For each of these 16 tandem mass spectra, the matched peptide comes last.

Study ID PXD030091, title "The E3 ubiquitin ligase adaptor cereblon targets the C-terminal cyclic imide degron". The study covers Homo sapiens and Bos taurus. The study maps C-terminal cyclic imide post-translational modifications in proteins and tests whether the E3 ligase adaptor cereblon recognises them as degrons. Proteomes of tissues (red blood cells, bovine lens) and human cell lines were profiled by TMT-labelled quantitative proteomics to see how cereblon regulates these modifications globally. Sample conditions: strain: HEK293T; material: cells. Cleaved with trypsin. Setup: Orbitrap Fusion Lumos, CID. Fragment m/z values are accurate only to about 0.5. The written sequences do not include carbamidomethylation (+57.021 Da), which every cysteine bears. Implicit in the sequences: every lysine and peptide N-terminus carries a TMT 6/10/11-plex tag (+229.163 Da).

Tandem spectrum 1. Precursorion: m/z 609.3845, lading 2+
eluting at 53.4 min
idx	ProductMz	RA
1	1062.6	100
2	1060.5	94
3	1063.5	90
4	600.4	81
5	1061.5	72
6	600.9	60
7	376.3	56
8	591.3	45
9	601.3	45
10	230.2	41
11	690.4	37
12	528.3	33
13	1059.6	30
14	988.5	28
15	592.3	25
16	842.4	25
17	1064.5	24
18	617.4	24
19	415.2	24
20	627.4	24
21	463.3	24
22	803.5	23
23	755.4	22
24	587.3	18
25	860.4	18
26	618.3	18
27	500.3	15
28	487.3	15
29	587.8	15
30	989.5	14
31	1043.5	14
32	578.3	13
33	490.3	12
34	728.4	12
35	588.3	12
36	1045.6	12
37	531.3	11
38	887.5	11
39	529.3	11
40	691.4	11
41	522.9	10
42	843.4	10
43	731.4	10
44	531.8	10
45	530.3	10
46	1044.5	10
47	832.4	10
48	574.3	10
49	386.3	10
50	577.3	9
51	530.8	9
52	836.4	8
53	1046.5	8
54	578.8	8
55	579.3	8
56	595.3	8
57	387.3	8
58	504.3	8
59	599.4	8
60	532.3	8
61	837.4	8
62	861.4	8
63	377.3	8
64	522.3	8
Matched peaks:
376.3: y1
463.3: y2
591.3: y3
690.4: y4
803.5: y5
415.2: b2
528.3: b3
627.4: b4
755.4: b5
842.4: b6
574.3: y3-NH3
500.3: a3
599.4: a4
600.4: precursor-H2O 2+
377.3: y1 isotope
529.3: b3 isotope
691.4: y4 isotope
843.4: b6 isotope
Call: GQIVQSK (confidence 98%)
Modifications: only the fixed ones
Precursor neutral mass: 1216.754 Da
Order not shown by the fragments: G1-Q2

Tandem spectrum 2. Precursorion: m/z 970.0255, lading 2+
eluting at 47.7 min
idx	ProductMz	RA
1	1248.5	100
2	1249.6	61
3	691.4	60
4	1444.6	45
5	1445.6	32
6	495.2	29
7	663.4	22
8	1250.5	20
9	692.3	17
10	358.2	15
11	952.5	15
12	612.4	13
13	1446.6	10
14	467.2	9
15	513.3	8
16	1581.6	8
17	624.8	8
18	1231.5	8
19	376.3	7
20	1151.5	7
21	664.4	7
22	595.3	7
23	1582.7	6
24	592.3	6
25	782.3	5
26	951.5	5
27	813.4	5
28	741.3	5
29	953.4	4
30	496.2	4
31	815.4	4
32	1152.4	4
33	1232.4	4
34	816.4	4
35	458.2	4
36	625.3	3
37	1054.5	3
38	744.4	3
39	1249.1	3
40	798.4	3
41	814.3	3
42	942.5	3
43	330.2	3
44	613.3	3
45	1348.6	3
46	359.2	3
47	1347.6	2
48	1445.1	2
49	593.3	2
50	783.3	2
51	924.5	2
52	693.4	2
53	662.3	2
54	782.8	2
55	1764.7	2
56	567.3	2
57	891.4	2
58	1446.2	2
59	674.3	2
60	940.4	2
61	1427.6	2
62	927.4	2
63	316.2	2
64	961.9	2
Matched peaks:
1054.5: y9
1151.5: y10
1248.5: y11
624.8: y11 2+
1347.6: y12
1444.6: y13
1581.6: y14
358.2: b1
495.2: b2
592.3: b3
691.4: b4
1764.7: b14
741.3: y6-NH3
940.4: y8-NH3
1231.5: y11-NH3
1427.6: y13-NH3
330.2: a1
467.2: a2
663.4: a4
359.2: b1 isotope
496.2: b2 isotope
593.3: b3 isotope
692.3: b4 isotope
1152.4: y10 isotope
1232.4: y11-NH3 isotope
1348.6: y12 isotope
1582.7: y14 isotope
Call: QHPVPPPAQNQNQVR (confidence 99%)
Modifications: only the fixed ones
Organism: Homo sapiens
Precursor neutral mass: 1938.036 Da
Order not shown by the fragments: P7-V14

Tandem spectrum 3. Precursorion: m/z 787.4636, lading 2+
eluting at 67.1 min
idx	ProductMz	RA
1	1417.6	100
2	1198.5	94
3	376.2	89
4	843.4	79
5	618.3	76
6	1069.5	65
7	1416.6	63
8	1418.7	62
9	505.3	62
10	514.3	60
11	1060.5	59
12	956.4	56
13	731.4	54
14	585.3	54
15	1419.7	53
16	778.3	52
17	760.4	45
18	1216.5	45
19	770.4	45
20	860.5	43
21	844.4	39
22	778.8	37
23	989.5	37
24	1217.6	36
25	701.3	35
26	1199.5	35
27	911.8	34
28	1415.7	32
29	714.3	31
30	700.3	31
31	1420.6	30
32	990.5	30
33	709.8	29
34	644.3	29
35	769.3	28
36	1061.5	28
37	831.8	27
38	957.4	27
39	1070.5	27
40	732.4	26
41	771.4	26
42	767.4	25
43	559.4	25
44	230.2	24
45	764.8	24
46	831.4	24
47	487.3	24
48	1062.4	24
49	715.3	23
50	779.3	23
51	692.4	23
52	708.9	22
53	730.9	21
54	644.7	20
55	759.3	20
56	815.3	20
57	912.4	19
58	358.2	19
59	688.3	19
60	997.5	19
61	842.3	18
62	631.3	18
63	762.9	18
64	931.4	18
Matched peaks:
376.2: y1
505.3: y2
618.3: y3
731.4: y4
1216.5: y8
715.3: b4
843.4: b5
956.4: b6
1069.5: b7
1198.5: b8
358.2: b1 or y1-H2O
487.3: b2 or y2-H2O
778.3: precursor-H2O 2+
732.4: y4 isotope
844.4: b5 isotope
957.4: b6 isotope
1199.5: b8 isotope
1217.6: y8 isotope
Call: QEVEQLIEK (confidence 99%)
Modifications: only the fixed ones
Organism: Bos taurus
Precursor neutral mass: 1572.913 Da
Order not shown by the fragments: E2-E4

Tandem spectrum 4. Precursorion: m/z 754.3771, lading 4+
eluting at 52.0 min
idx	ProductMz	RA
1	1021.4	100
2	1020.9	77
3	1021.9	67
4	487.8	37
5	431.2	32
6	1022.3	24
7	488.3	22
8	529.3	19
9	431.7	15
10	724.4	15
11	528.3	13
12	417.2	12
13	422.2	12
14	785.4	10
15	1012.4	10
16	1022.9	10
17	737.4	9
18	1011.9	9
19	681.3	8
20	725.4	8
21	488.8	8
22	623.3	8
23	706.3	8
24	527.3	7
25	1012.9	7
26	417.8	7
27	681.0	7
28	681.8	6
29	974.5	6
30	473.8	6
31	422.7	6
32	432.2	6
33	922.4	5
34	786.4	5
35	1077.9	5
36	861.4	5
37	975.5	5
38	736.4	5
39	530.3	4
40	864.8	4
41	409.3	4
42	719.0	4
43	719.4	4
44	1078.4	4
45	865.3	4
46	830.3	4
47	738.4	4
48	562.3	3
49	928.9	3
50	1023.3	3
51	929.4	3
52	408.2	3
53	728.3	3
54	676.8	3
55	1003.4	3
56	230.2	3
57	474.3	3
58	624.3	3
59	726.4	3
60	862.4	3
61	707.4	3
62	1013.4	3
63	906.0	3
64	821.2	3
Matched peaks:
527.3: y5
728.3: y8
785.4: y9
922.4: y10
864.8: y20 2+
928.9: y22 2+
1021.4: y24 2+
681.3: y24 3+
623.3: b4
724.4: b5
861.4: b6
431.2: b6 2+
974.5: b7
487.8: b7 2+
1011.9: y24-H2O 2+
706.3: b5-H2O
624.3: b4 isotope
725.4: b5 isotope
786.4: y9 isotope
862.4: b6 isotope
975.5: b7 isotope
Call: APPQTHLPSGASSGTGSASATHGGGSPPGTR (confidence 90%)
Modifications: only the fixed ones
Organism: Homo sapiens
Precursor neutral mass: 3013.479 Da
Order not shown by the fragments: A1-Q4, P8-S9, G10-A11, S12-T21, G24-S26, P27-R31

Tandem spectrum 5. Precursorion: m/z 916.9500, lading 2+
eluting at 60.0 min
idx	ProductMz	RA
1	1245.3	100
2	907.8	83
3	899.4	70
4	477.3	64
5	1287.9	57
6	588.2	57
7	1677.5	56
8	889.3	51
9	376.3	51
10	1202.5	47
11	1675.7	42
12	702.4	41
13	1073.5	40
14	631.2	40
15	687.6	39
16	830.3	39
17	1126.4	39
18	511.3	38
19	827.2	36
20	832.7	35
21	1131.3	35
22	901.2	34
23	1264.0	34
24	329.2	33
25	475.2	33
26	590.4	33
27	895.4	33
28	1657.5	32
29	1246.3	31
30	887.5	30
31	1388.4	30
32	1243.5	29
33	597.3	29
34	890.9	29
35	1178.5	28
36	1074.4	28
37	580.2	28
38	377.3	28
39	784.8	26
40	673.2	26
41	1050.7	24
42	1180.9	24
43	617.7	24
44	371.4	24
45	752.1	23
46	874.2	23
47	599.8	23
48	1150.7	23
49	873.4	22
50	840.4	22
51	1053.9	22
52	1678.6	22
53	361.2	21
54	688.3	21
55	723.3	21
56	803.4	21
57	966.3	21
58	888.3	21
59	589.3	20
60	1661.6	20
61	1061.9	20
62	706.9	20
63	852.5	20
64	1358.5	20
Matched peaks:
631.2: y6
1131.3: y10
1245.3: y11
1358.5: y12
361.2: b1
475.2: b2
588.2: b3
702.4: b4
887.5: b6
1073.5: b7
1202.5: b8
1388.4: b10
907.8: precursor-H2O 2+
589.3: b3 isotope
1246.3: y11 isotope
Call: MNINGQWEGEVNGR (confidence 99%)
Modifications: only the fixed ones
Precursor neutral mass: 1831.885 Da
Order not shown by the fragments: G5-Q6, G9-E10, V11-R14

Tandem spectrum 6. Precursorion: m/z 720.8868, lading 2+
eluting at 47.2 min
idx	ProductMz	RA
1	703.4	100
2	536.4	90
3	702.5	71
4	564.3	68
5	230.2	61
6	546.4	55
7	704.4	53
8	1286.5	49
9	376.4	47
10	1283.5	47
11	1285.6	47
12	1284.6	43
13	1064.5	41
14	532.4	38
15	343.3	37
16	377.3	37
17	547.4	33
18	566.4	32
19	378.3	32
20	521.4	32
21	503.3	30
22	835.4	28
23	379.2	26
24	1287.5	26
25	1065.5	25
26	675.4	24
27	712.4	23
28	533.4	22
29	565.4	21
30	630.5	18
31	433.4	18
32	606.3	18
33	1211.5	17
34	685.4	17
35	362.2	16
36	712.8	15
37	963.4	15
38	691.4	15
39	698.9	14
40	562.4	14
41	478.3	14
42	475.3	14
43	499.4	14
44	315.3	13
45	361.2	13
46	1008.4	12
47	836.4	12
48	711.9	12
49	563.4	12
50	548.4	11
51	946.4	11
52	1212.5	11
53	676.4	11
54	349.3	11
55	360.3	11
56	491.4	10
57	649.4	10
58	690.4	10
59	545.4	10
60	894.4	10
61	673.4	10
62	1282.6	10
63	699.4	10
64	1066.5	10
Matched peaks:
376.4: y1
433.4: y2
675.4: y4
835.4: y5
963.4: y6
1064.5: y7
478.3: b2
606.3: b3
894.4: b5
1008.4: b6
946.4: y6-NH3
349.3: a1
711.9: precursor-H2O 2+
676.4: y4 isotope
836.4: y5 isotope
Call: FTQCQNGK (confidence 99%)
Modifications: only the fixed ones
Precursor neutral mass: 1439.759 Da
Order not shown by the fragments: none

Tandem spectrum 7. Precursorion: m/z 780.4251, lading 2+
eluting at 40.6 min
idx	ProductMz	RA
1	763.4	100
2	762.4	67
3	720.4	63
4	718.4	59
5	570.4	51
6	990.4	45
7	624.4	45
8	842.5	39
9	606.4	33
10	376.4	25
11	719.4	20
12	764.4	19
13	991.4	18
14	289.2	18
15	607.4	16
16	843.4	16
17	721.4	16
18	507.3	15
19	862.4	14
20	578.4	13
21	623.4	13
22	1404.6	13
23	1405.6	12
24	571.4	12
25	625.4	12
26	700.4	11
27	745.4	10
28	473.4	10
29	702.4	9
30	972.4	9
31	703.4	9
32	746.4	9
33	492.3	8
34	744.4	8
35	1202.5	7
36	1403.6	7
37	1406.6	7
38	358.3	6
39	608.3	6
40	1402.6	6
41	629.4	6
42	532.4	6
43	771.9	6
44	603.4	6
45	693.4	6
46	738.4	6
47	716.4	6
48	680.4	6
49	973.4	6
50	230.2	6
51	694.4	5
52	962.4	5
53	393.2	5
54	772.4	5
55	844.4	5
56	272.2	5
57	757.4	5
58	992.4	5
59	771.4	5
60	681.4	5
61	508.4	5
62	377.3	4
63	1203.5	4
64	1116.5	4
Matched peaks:
376.4: y1
473.4: y2
570.4: y3
393.2: y5 2+
842.5: y6
1202.5: y10
532.4: b3
603.4: b4
718.4: b5
862.4: b7
990.4: b8
680.4: y4-H2O
700.4: b5-H2O
757.4: b6-H2O
972.4: b8-H2O
962.4: a8
771.4: precursor-H2O 2+
377.3: y1 isotope
571.4: y3 isotope
719.4: b5 isotope
843.4: y6 isotope
991.4: b8 isotope
1203.5: y10 isotope
Call: QSSADGSQPPK (confidence 99%)
Modifications: only the fixed ones
Precursor neutral mass: 1558.836 Da
Order not shown by the fragments: none

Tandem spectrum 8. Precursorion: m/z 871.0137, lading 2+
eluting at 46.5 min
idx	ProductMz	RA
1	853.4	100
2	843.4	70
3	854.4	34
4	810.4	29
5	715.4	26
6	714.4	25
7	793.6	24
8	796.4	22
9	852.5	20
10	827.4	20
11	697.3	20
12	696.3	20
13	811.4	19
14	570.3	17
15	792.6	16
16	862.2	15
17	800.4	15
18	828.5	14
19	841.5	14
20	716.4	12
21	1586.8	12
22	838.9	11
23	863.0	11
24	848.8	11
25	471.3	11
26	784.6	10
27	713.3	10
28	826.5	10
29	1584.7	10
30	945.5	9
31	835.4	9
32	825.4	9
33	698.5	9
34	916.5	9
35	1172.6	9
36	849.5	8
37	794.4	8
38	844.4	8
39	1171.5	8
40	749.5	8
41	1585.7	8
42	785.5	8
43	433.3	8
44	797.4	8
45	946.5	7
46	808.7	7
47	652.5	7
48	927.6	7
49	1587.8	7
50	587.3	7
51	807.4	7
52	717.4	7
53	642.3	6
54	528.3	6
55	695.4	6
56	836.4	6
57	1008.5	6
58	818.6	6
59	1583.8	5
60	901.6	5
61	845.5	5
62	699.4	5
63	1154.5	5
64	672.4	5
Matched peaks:
433.3: y2
570.3: y3
796.4: y5
587.3: b1
945.5: b4
1171.5: b6
1008.5: y7-NH3
826.5: b3-H2O
827.4: b3-NH3
927.6: b4-H2O
862.2: precursor-H2O 2+
797.4: y5 isotope
Call: KEQTPEHGK (confidence 90%)
Modifications: only the fixed ones
Organism: Homo sapiens
Precursor neutral mass: 1740.013 Da
Order not shown by the fragments: E2-T4, P5-E6, G8-K9

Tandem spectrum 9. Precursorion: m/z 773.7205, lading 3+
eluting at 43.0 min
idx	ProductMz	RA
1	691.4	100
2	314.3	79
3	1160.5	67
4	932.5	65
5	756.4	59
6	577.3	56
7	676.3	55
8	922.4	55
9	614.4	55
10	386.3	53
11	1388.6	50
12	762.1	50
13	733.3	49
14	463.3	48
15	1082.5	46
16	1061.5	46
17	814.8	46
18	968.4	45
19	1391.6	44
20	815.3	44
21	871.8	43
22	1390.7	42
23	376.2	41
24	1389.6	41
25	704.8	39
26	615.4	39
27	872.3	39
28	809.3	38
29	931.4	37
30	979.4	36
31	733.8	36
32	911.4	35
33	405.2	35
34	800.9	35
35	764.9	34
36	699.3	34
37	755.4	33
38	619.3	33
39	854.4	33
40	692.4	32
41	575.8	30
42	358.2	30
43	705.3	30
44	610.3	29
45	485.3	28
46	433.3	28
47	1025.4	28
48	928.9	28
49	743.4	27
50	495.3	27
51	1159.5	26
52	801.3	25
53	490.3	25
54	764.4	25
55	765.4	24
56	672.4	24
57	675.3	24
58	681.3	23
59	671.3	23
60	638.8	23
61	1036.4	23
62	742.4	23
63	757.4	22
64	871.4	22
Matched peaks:
376.2: y1
463.3: y2
577.3: y3
691.4: y4
854.4: y5
911.4: y6
968.4: y7
1025.4: y8
1082.5: y9
671.3: y13 2+
699.3: y14 2+
756.4: y15 2+
358.2: b1
495.3: b2
681.3: b4
809.3: b5
405.2: b5 2+
922.4: b6
979.4: b7
490.3: b7 2+
1036.4: b8
575.8: b10 2+
619.3: b11 2+
676.3: b13 2+
704.8: b14 2+
733.3: b15 2+
814.8: b16 2+
871.8: b17 2+
928.9: b18 2+
610.3: b11-H2O 2+
638.8: b12-H2O 2+
692.4: y4 isotope
Call: QHGEQLGGGGSGGGGYNNSK (confidence 99%)
Modifications: only the fixed ones
Precursor neutral mass: 2318.140 Da
Order not shown by the fragments: G3-E4

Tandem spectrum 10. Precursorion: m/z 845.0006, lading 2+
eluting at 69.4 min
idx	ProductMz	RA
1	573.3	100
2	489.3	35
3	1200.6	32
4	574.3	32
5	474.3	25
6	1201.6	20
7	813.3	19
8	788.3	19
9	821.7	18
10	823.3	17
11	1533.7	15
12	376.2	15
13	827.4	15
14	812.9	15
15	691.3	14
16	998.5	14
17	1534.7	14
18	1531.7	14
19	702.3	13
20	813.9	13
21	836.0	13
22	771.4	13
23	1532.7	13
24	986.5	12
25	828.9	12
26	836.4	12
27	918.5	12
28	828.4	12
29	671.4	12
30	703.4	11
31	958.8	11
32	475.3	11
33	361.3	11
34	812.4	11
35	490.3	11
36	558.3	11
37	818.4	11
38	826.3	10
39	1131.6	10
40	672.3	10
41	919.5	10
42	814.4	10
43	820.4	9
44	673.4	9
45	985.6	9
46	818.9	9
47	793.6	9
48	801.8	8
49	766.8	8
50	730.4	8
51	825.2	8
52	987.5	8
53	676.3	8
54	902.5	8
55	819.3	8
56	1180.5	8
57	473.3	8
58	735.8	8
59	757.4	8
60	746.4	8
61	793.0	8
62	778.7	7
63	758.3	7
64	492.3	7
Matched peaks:
376.2: y1
489.3: y2
691.3: y4
918.5: y6
1131.6: y8
558.3: b4
672.3: b5
771.4: b6
998.5: b8
1200.6: b10
836.0: precursor-H2O 2+
490.3: y2 isotope
1201.6: b10 isotope
Call: ATGVNVNISDLK (confidence 99%)
Modifications: only the fixed ones
Organism: Homo sapiens
Precursor neutral mass: 1687.987 Da
Order not shown by the fragments: A1-V4, N7-I8, S9-D10

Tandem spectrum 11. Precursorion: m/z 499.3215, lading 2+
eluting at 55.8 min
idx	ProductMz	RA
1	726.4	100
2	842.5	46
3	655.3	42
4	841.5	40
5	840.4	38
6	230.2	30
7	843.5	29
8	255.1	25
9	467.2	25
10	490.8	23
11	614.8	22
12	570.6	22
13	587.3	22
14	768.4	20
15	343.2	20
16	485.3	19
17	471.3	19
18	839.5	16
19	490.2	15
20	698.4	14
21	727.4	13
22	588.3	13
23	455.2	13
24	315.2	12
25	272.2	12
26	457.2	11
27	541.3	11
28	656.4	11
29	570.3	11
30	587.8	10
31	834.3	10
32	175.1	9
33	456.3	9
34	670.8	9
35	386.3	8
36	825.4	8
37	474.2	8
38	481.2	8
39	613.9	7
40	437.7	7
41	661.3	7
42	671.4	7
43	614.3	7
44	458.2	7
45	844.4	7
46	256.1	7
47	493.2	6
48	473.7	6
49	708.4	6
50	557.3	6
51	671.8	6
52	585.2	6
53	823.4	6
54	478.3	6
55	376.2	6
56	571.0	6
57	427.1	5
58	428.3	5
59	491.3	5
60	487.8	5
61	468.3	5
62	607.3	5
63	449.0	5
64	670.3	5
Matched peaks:
175.1: y1
272.2: y2
655.3: y6
471.3: b2
726.4: b5
823.4: b6
255.1: y2-NH3
708.4: b5-H2O
315.2: a1
698.4: a5
343.2: y3 or b1
490.2: precursor-H2O 2+
656.4: y6 isotope
727.4: b5 isotope
Call: LQALAPR (confidence 95%)
Modifications: only the fixed ones
Precursor neutral mass: 996.628 Da
Order not shown by the fragments: A3-A5

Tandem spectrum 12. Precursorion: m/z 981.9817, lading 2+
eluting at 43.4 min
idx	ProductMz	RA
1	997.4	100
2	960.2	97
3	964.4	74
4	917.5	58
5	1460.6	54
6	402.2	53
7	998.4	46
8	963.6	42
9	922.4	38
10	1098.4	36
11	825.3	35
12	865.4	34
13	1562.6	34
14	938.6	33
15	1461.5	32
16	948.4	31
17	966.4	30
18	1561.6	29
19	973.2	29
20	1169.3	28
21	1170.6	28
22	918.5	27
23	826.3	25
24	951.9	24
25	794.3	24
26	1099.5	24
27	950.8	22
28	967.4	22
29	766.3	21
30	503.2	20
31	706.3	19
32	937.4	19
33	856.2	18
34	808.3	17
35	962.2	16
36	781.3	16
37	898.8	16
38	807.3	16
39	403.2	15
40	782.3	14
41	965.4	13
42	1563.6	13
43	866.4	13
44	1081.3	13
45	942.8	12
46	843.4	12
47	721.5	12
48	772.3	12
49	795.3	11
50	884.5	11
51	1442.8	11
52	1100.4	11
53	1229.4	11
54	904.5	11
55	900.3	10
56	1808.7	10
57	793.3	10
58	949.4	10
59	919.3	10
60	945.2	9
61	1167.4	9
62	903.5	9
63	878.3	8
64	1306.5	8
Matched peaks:
706.3: y8
843.4: y9
900.3: y10
997.4: y11
1098.4: y12
1169.3: y13
1306.5: y14
1460.6: y16
1561.6: y17
781.3: y17 2+
402.2: b2
503.2: b3
794.3: b6
865.4: b7
966.4: b8
948.4: b8-H2O
766.3: a6
772.3: b15 2+ or y17-H2O 2+
973.2: precursor-H2O 2+
403.2: b2 isotope
795.3: b6 isotope
866.4: b7 isotope
949.4: b8-H2O isotope
967.4: b8 isotope
998.4: y11 isotope
1099.5: y12 isotope
1461.5: y16 isotope
1562.6: y17 isotope
Call: GDTPGHATPGHGGATSSAR (confidence 99%)
Modifications: only the fixed ones
Precursor neutral mass: 1961.949 Da
Order not shown by the fragments: G1-D2, P4-G5, G12-R19

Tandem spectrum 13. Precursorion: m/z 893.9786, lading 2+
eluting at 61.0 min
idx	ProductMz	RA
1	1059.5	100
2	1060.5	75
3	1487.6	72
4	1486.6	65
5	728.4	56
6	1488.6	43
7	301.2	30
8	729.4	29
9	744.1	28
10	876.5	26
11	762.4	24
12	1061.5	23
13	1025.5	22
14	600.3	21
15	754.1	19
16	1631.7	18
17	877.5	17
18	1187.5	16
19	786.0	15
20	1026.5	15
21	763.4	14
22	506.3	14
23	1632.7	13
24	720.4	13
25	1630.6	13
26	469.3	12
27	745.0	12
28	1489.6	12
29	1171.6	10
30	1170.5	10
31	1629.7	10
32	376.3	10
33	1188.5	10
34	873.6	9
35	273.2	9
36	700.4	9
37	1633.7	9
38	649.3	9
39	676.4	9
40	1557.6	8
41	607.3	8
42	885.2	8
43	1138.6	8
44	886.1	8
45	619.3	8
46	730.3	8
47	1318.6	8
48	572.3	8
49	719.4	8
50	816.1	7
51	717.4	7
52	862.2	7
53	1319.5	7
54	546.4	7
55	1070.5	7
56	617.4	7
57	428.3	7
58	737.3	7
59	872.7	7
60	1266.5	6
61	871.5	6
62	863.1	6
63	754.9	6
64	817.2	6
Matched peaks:
649.3: y5
762.4: y6
1059.5: y9
1187.5: y10
1318.6: y11
1486.6: y13
744.1: y13 2+
301.2: b1
469.3: b3
600.3: b4
728.4: b5
1025.5: b8
1138.6: b9
1266.5: b10
273.2: a1
572.3: a4
700.4: a5
885.2: precursor-H2O 2+
729.4: b5 isotope
763.4: y6 isotope
1026.5: b8 isotope
1060.5: y9 isotope
1188.5: y10 isotope
1319.5: y11 isotope
1487.6: y13 isotope
Call: APAMQPAEIQFAQR (confidence 99%)
Modifications: only the fixed ones
Precursor neutral mass: 1785.943 Da
Order not shown by the fragments: P2-A3, P6-E8, F11-R14

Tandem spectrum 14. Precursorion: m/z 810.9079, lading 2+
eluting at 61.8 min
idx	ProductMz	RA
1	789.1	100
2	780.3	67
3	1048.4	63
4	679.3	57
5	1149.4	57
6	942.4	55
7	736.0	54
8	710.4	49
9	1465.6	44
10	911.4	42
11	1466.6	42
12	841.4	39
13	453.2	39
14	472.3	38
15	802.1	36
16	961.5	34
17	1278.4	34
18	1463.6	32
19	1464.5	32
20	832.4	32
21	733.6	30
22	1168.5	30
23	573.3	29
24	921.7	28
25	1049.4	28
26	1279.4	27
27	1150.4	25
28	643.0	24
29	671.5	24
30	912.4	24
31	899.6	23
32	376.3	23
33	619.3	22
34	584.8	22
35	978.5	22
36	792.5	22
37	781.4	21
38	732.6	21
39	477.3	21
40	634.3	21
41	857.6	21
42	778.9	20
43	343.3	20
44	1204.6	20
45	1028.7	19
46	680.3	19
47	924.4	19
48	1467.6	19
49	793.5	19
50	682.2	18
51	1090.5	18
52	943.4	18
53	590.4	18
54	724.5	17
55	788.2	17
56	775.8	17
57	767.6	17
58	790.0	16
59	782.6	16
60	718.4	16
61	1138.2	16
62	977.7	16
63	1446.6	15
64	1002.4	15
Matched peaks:
453.2: y3
679.3: y5
780.3: y6
911.4: y7
1048.4: y8
1149.4: y9
1278.4: y10
343.3: b1
472.3: b2
573.3: b3
710.4: b4
841.4: b5
942.4: b6
1168.5: b8
584.8: b8 2+
1446.6: b10
924.4: b6-H2O
802.1: precursor-H2O 2+
680.3: y5 isotope
781.4: y6 isotope
912.4: y7 isotope
943.4: b6 isotope
1049.4: y8 isotope
1150.4: y9 isotope
1279.4: y10 isotope
Call: LETHMTPEMFR (confidence 99%)
Modifications: only the fixed ones
Precursor neutral mass: 1619.801 Da
Order not shown by the fragments: P7-E8, M9-F10

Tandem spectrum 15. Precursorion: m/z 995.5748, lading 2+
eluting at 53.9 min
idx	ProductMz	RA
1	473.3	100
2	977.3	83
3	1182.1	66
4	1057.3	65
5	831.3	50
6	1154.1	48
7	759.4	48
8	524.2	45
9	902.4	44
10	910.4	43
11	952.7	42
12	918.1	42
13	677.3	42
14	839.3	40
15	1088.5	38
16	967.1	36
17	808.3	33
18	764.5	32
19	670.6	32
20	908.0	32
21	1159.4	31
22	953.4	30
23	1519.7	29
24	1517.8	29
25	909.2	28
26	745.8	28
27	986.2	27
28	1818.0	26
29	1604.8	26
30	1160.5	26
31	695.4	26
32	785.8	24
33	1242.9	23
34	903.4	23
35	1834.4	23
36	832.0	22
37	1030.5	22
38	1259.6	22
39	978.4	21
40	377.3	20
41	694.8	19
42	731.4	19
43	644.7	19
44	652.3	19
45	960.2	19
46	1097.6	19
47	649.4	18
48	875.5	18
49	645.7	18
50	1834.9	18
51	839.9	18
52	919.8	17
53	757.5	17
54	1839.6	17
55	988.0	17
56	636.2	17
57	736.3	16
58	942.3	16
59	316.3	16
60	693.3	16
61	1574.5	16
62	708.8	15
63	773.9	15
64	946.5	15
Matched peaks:
473.3: y2
731.4: y4
1088.5: y5
1159.4: y6
708.8: y9 2+
831.3: b7
902.4: b8
1259.6: b9
694.8: b10 2+
1517.8: b11
759.4: b11 2+
986.2: precursor-H2O 2+
903.4: b8 isotope
1160.5: y6 isotope
Call: VSSAEGAAKEEPK (confidence 99%)
Modifications: only the fixed ones
Precursor neutral mass: 1989.135 Da
Order not shown by the fragments: V1-A4, E5-A7, P12-K13

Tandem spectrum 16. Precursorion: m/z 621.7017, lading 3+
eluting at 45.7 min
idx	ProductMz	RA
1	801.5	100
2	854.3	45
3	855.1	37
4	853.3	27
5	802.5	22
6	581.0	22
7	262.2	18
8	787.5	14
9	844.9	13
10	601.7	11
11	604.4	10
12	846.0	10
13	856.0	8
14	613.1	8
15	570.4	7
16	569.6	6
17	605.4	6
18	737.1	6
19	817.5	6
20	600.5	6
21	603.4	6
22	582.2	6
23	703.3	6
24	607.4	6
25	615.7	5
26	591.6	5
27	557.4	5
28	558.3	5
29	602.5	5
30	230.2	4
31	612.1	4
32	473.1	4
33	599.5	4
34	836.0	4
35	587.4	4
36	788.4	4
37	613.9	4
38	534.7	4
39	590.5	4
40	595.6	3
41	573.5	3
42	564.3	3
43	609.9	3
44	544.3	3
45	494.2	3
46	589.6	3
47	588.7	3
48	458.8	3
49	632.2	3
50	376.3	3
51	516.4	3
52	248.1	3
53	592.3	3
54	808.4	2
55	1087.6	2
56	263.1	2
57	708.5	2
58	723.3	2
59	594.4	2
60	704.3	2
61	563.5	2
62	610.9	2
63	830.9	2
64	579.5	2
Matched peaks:
262.2: y2
632.2: y6
703.3: y7
587.4: b1
581.0: b4 2+
708.5: b7 2+
737.1: b8 2+
801.5: b9 2+
844.9: b10 2+
704.3: y7 isotope
Call: KKSEAPSGESR (confidence 99%)
Modifications: only the fixed ones
Precursor neutral mass: 1862.083 Da
Order not shown by the fragments: K2-E4, P6-S7